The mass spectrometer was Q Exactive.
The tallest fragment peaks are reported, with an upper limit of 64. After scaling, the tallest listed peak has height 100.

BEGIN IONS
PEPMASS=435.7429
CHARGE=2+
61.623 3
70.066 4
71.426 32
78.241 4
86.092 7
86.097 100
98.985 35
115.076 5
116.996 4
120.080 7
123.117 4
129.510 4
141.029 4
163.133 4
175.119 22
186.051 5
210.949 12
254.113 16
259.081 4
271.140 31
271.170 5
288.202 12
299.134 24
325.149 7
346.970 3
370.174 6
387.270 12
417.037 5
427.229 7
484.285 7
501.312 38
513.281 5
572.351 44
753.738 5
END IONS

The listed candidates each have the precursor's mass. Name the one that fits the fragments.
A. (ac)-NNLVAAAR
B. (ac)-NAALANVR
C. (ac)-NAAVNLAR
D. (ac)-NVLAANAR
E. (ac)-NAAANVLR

Result: E, (ac)-NAAANVLR. Matched b and y ions per candidate: 1 for A, 3 for B, 3 for C, 1 for D and 7 for E.

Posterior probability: 0.99
Fragment annotation:
| m/z | ion |
|---|---|
| 86.097 | immonium L/I |
| 175.119 | y1 |
| 271.140 | a3 |
| 288.202 | y2 |
| 299.134 | b3 |
| 370.174 | b4 |
| 387.270 | y3 |
| 427.229 | prec-NH3^2+ |
| 484.285 | y4-NH3 |
| 501.312 | y4 |
| 572.351 | y5 |